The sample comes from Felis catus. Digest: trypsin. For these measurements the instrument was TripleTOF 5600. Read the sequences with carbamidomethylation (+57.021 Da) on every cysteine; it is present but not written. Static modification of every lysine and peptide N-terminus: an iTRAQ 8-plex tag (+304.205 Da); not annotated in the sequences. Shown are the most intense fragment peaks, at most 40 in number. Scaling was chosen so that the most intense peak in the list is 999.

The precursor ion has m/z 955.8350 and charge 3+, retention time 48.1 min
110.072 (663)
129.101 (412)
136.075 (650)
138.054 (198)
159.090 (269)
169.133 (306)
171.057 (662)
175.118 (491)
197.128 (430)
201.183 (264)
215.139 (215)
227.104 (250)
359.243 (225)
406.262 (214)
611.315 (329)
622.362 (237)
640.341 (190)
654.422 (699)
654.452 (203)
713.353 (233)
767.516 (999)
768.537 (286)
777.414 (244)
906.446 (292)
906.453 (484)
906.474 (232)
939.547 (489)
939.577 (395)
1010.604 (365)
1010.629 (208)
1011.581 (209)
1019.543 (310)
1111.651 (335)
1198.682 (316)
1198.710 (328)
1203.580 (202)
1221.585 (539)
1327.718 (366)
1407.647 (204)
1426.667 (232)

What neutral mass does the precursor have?
Evaluating 3 × (m/z − 1.00728) gives 2864.483 Da.

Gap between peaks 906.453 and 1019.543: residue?
The observed gap, 113.090, agrees with the residue mass of leucine or isoleucine (L/I), 113.084.

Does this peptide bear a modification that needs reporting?
Negative.

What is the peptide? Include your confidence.
TFSHELSDFGLESTAGDIPVVAIR (confidence 99%)

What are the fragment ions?
y1+	175.118
y3+	359.243
y6+	654.422
y7+	767.516
y9+	939.547
y10+	1010.604
y11+	1111.651
y12+	1198.682
y13+	1327.718
b1+	406.262
b4+	777.414
b5+	906.453
b6+	1019.543
b8+	1221.585
b8++	611.315
b10++	713.353
b3-H2O+	622.362
b8-H2O+	1203.580
internal PV-CO	169.133
internal PV	197.128
Imm-H	110.072

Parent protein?
Protein disulfide-isomerase (PDIA3, A0ABI8ACP4), residues 306 to 329.